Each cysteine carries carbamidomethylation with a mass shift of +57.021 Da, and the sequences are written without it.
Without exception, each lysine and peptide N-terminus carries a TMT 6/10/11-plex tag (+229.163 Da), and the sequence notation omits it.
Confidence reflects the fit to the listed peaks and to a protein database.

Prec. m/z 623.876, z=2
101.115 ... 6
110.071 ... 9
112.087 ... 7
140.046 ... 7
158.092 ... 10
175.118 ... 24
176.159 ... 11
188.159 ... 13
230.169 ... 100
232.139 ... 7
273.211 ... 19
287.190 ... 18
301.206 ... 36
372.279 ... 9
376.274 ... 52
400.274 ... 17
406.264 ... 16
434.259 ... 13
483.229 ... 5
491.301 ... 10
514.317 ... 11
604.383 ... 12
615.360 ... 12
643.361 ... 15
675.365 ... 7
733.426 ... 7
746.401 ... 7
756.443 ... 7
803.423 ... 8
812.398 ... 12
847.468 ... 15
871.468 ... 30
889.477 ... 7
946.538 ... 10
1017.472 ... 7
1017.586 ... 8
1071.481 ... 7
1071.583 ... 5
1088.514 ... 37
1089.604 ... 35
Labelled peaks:
| m/z | ion |
|---|---|
| 376.27 | y1 +K |
| 491.30 | y2 +D |
| 604.38 | y3 +I |
| 733.43 | y4 +E |
| 847.47 | y5 +N |
| 946.54 | y6 +V |
| 301.21 | b1 +A |
| 400.27 | b2 +V |
| 514.32 | b3 +N |
| 643.36 | b4 +E |
| 756.44 | b5 +I |
| 871.47 | b6 +D |
| 273.21 | a1 |
| 372.28 | a2 |
| 615.36 | prec-NH3^2+ |
| 230.17 | tag ion |
Leading candidate: AVNEIDK (about even); alternatively AVNELDK (about even)
These differ only by I and L, which have the same mass.
Measured neutral mass: 1245.737 Da

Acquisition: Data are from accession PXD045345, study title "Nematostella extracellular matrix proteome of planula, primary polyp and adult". Sample source (organism): Nematostella vectensis. Experimental condition: material: decellularized mesoglea (extracellular matrix). The digest was prepared with trypsin. Acquisition instrument: Q Exactive.